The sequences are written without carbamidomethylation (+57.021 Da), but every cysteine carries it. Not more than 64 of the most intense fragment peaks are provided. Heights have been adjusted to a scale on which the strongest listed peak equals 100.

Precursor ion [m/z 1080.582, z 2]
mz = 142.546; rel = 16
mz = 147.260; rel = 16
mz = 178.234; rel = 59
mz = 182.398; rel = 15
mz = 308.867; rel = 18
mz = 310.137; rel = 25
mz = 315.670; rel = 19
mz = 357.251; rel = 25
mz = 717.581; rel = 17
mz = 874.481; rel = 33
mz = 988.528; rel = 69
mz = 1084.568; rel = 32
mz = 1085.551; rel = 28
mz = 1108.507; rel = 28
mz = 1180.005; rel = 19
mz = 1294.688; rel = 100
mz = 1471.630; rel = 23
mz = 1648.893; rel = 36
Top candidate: ALPTEPEKPLPNQAETSPIK
Chance of being right: 0.90
Formula: C96H158N24O32
Theoretical neutral mass: 2159.1474 Da
Intensity explained: 28%
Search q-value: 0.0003
Organism: Trichoplusia ni
Neutral mass: 2159.149 Da
Fragment ions:
357.251 → y3+
988.528 → y18++
1084.568 → y10+
1648.893 → y15+

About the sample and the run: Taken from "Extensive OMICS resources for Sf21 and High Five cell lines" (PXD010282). Species listed for the study: Spodoptera frugiperda and Trichoplusia ni. Sample details: strain: High Five; material: cells; extract: tryptic peptides, high pH reversed-phase prefractionated; method: MaxQuant Andromeda peak list, HCD FTMS. Proteins were proteolysed with trypsin. Fragment m/z values are singly charged equivalents where a charge could be assigned, and as recorded otherwise.